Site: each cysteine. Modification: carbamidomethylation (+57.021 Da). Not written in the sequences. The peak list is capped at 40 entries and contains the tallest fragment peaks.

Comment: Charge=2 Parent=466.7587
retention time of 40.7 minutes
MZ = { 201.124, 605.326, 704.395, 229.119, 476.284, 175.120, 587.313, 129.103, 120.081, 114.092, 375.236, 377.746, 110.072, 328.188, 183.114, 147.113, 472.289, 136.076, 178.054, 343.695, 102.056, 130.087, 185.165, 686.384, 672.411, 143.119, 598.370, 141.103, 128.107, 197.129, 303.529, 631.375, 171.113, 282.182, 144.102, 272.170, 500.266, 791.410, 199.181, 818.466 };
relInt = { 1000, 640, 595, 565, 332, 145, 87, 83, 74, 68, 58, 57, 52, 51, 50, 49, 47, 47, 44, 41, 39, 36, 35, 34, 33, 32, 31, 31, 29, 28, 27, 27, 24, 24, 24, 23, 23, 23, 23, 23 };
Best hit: DLVETSIR 0.99
Mods: none; Molecular formula: C39H69N11O15; Monoisotopic mass: 931.4975 Da; Precursor error: +5.8 ppm; Bond coverage: 5 of 7; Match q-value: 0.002; Protein: ATP-dependent protease ATPase subunit HslU (hslU, A0ABT6THL9); Residues: 103-110; Observed mass: 931.503 Da
Labelled peaks: 102.06 E immonium, 175.12 y1, 201.12 a2, 229.12 b2, 328.19 b3, 343.70 y6-H2O++, 375.24 y3, 476.28 y4, 587.31 y5-H2O, 605.33 y5, 686.38 y6-H2O, 704.40 y6

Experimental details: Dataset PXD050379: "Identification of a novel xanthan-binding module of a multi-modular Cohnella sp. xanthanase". Organism of origin: Cohnella sp. The sample: strain: 56 VKM B-36720; genome: JAZDQE000000000; material: culture supernatant (secretome); extract: in-gel tryptic digest. The digest was prepared with trypsin. Fragment spectra were generated by HCD and measured on Q Exactive HF.